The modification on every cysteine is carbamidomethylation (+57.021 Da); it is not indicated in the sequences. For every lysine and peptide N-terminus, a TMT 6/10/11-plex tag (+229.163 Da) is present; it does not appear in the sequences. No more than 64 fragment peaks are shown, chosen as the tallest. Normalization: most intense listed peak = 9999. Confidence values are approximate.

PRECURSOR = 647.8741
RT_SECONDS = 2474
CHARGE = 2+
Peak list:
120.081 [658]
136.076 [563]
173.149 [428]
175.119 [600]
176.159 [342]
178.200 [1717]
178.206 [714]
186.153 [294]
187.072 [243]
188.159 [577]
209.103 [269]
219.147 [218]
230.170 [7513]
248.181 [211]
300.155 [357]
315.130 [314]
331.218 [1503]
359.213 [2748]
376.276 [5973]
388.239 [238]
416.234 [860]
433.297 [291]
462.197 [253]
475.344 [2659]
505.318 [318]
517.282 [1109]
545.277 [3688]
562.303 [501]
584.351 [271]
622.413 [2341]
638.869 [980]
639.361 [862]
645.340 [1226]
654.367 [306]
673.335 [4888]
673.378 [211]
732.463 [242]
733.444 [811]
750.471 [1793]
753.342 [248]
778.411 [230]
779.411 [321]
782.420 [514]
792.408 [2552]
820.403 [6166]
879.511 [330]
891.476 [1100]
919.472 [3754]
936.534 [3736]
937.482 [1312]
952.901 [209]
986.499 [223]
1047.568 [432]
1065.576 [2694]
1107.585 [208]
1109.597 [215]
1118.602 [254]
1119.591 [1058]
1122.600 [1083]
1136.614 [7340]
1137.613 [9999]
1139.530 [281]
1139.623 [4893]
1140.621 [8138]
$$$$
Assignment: EGEQFVK
How sure: 99%
Modified residues: only the fixed ones | Cleavages seen: 6 of 6 | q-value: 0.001 | Residues whose order the peaks leave open: none
Explained peaks:
376.276 → y1
475.344 → y2
622.413 → y3
750.471 → y4
879.511 → y5
936.534 → y6
359.213 → b1
416.234 → b2
545.277 → b3
673.335 → b4
820.403 → b5
919.472 → b6
732.463 → y4-H2O
733.444 → y4-NH3
331.218 → a1
388.239 → a2
517.282 → a3
645.340 → a4
792.408 → a5
891.476 → a6
638.869 → p-H2O²⁺
639.361 → p-NH3²⁺
187.072 → int GE
315.130 → int GEQ
462.197 → int GEQF
120.081 → F immonium
230.170 → cleaved tag

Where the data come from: The specimen is from Mus musculus. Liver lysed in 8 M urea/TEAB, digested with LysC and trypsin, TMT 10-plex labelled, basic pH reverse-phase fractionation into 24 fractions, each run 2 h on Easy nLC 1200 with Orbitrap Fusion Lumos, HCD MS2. Conditions of this sample: run type: fraction series; material: liver; genotype: Hlcs floxed; time: 24 h fasted; tmt mix: eGFP-injected control and iCre-injected Hlcs liver knockout; fraction: 17. Proteins were cut into peptides with trypsin. The peptide ions were fragmented by HCD; the mass spectrometer was Orbitrap Fusion Lumos.